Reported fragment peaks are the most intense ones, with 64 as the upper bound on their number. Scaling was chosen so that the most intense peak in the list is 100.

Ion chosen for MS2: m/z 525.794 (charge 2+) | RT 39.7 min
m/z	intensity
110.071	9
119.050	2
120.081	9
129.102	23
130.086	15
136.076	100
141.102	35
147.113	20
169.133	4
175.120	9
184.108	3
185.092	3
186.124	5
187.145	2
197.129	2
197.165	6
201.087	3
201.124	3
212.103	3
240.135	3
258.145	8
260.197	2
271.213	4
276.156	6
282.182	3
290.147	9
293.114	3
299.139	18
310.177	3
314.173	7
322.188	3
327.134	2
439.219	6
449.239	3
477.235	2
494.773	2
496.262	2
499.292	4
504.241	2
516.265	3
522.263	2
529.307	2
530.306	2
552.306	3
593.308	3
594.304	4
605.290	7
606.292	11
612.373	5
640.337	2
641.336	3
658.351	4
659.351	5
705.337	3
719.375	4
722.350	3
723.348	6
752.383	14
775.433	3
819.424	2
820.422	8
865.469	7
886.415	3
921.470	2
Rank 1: K(cam)IAELYEK (confidence 0.75); (cam)-KIAELYEK (confidence 0.15)
Localization is not certain.
Neutral mass: 1049.573 Da
Labelled peaks, assuming the first:
129.102: y1-H2O+
130.086: y1-NH3+
136.076: Y immonium
147.113: y1+
201.087: int. AE
258.145: y2-H2O+
271.213: a2+
276.156: y2+
282.182: b2-NH3+
293.114: int. YE
314.173: int. IAE
439.219: y3+
477.235: int. AELY
499.292: b4+
552.306: y4+
612.373: b5+
752.383: y6+
775.433: b6+
865.469: y7+

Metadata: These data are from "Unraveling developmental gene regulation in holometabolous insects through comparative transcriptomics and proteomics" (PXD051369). Sample: Bombyx mori. Conditions of this sample: material: whole animal; time: egg, freshly laid (white); stage: egg. Cleaved with trypsin. MS2 spectra: HCD, acquired on Orbitrap Exploris 480.